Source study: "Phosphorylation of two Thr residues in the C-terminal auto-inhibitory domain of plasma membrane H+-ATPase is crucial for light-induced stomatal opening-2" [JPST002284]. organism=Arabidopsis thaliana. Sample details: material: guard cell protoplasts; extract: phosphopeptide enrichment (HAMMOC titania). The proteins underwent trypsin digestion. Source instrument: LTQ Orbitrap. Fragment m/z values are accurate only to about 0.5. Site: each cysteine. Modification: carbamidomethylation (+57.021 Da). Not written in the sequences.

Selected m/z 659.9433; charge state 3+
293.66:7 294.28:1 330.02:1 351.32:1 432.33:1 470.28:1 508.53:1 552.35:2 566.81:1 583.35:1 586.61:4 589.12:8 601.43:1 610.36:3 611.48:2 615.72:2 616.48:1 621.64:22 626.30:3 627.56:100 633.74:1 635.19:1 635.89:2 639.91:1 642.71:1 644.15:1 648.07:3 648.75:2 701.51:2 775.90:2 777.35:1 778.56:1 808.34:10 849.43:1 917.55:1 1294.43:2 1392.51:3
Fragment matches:
m/z 293.66: y5++
m/z 586.61: y5
m/z 589.12: y16-H3PO4+++
m/z 621.64: y16+++
m/z 627.56: prec-H3PO4+++
m/z 648.07: b12-H3PO4++
m/z 701.51: y6
m/z 917.55: y8
m/z 1392.51: b12
Interpretation: DFSRSDS(ph)SVSEDGPKER
Est. probability: 70%
Lower-ranked matches: DFSRSDSS(ph)VSEDGPKER 10%; DFSRS(ph)DSSVSEDGPKER 10%; DFS(ph)RSDSSVSEDGPKER 5%
The fragments leave the site open.